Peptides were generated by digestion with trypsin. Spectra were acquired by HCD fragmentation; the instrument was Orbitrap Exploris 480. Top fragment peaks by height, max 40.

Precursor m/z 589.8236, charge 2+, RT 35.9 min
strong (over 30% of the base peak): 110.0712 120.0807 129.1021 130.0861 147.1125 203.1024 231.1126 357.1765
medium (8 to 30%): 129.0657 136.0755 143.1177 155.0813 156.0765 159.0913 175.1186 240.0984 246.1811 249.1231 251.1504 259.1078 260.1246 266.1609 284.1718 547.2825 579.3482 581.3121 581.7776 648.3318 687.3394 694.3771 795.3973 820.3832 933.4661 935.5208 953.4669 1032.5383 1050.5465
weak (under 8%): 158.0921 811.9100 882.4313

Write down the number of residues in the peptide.
Residues: 10.

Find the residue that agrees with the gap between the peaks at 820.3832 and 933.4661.
With a residue mass of 113.0841, leucine or isoleucine (L/I) matches the gap of 113.0829.

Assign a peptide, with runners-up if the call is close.
KDLQDGYLVK
Estimated probability: 99%

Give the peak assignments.
y(1)	147.1125
y(2)	246.1811
y(5)	579.3482
y(6)	694.3771
y(8)	935.5208
y(9)	1050.5465
b(7)	820.3832
b(8)	933.4661
b(9)	1032.5383
y(1)-H2O	129.1021
y(1)-NH3	130.0861
prec-NH3++	581.3121
int DLQ	357.1765
imm(Y)	136.0755

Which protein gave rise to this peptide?
MATH domain-containing protein (HID58_031967, A0ABQ8BWT5, Brassica napus), residues 641 to 650 (not unique: other genes encoding it, 3).

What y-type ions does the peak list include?
y1, y2, y5, y6, y8 and y9.